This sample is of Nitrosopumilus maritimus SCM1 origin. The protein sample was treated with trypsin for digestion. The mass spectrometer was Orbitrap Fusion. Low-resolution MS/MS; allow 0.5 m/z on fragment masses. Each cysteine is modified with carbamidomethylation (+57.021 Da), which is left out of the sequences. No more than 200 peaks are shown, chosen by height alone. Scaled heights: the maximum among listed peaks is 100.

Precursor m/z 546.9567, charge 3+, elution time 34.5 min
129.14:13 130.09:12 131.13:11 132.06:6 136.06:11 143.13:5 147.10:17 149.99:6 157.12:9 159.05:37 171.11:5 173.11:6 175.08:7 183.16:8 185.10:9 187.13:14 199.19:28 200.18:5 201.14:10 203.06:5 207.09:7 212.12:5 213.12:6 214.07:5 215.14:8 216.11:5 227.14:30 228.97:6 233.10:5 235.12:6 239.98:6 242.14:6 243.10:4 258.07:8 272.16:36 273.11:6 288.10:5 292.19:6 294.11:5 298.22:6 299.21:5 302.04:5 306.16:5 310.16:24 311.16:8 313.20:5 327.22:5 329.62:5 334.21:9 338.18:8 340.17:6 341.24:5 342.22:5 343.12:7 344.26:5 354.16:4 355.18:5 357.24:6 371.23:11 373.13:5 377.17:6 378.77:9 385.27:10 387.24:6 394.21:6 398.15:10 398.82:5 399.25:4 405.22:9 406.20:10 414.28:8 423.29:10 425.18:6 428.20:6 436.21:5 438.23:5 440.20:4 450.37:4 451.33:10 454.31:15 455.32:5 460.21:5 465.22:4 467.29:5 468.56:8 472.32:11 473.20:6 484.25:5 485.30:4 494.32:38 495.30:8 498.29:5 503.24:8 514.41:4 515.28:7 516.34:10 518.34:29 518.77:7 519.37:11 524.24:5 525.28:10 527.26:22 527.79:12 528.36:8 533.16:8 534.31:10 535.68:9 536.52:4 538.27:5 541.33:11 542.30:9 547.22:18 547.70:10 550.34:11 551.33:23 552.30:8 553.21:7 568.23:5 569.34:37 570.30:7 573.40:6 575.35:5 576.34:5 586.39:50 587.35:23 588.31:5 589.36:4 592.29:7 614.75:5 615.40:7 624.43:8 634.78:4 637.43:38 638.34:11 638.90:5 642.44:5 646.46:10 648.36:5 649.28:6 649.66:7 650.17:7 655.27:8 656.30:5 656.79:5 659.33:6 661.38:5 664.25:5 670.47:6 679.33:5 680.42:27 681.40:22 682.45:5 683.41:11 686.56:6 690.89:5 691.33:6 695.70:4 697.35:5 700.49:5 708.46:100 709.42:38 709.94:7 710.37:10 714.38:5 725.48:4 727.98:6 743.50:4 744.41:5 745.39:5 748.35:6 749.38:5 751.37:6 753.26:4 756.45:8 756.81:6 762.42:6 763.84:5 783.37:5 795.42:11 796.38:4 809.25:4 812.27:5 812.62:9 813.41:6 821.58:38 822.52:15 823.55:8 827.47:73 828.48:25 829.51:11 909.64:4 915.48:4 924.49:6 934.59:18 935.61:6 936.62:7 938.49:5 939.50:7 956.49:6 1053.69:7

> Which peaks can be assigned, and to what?
y1-H2O at 129.14, imm Y at 136.06, y1 at 147.10, imm W at 159.05, b2 at 258.07, y2 at 310.16, b3 at 371.23, y3-H2O at 405.22, y6++ at 414.28, y3 at 423.29, b4-H2O at 454.31, b4 at 472.32, y4 at 494.32, y4 iso1 at 495.30, y8++ at 527.26, b5-NH3 at 569.34, b5-NH3 iso1 at 570.30, b5 at 586.39, b5 iso1 at 587.35, y5 at 680.42, b6 at 683.41, y6 at 827.47, y6 iso1 at 828.48, y7 at 956.49

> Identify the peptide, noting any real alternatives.
* KELTNPEFWALYK 99%

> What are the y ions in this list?
y1, y2, y3, y4, y5, y6, y7 and y8.

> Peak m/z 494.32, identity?
At m/z 494.32 the ion is y4, which denotes the last 4 residues (ALYK), charge 1+.

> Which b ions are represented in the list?
b2, b3, b4, b5 and b6.

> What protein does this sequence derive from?
Large ribosomal subunit protein eL19 (rpl19e, A9A587), residues 113 to 125.